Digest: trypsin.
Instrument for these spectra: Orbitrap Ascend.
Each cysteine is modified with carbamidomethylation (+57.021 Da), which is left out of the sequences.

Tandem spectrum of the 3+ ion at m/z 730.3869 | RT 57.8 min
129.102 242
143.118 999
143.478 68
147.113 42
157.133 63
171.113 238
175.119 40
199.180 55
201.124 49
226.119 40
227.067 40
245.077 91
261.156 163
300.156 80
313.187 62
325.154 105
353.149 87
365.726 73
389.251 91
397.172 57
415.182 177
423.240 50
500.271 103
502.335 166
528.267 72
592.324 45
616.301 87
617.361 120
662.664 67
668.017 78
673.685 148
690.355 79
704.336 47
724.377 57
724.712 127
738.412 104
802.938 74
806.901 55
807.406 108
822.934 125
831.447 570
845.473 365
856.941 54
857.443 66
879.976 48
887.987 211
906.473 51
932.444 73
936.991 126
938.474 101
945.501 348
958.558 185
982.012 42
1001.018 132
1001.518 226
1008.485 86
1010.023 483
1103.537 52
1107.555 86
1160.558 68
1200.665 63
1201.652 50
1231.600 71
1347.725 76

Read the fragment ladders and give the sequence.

Precursor: m/z 730.3869; charge: 3+; neutral mass: 2188.139 Da.

y series (read from the C-terminus; start 19.018, water plus a proton):
y1 147.113: +128.095 = K
y2 261.156: +114.043 = N
y3 389.251: +128.095 = K
y4 502.335: +113.084 = L/I
y5 617.361: +115.026 = D
y7 845.473: +228.112 = possibly D + L/I, or E + V, or M + P (order not shown)
y8 958.558: +113.085 = L/I
y10 1200.665: +242.107 = possibly E + L/I, or N + Q (order not shown)
y11 1347.725: +147.060 = F
Remainder from the last y ion to MH+: 841.42 = an unassigned stretch

Take a proton (1.007) as the start and read the b series from the N-terminus:
b2 171.113: +170.106 = possibly A + V, or G + L/I (order not shown)
b3 300.156: +129.043 = E
b4 415.182: +115.026 = D
b5 528.267: +113.085 = L/I
b(n) 1103.537: +575.270 = an unassigned stretch
b(n) 1231.600: +128.063 = Q

b 528.267 plus y 1347.725 differs from the neutral mass plus two protons by 314.16 = possibly K + W (order not shown)
b 1103.537 plus y 1200.665 differs from the neutral mass plus two protons by 114.05 = N

Together the steps give <170.106>EDL<314.16>FNQL<228.112>DLKNK, with each open stretch written as its mass. Read L as L or I.

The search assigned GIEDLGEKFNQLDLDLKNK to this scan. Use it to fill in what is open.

170.106 Da is GI, whose residues add up to 170.106.
314.16 Da is GEK, whose residues add up to 314.159.
228.112 Da is DL, whose residues add up to 228.111.
Calculated mass 2188.138 Da; observed 2188.139 Da.

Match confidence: very high, 99%
Peak annotations: 147.113 is y_1, 261.156 is y_2, 389.251 is y_3, 502.335 is y_4, 617.361 is y_5, 365.726 is y_6^2, 845.473 is y_7, 423.240 is y_7^2, 958.558 is y_8, 1200.665 is y_10, 1347.725 is y_11, 738.412 is y_12^2, 802.938 is y_13^2, 831.447 is y_14^2, 887.987 is y_15^2, 945.501 is y_16^2, 1010.023 is y_17^2, 673.685 is y_17^3, 171.113 is b_2, 300.156 is b_3, 415.182 is b_4, 528.267 is b_5, 1103.537 is b_10, 1231.600 is b_11, 616.301 is b_11^2, 129.102 is y_1-H2O, 592.324 is y_10-NH3^2, 822.934 is y_14-NH3^2, 936.991 is y_16-NH3^2, 1001.018 is y_17-H2O^2, 1001.518 is y_17-NH3^2, 397.172 is b_4-H2O, 143.118 is a_2, 500.271 is a_5, 724.377 is precursor-H2O^3, 724.712 is precursor-NH3^3, 227.067 is internal ED-H2O, 245.077 is internal ED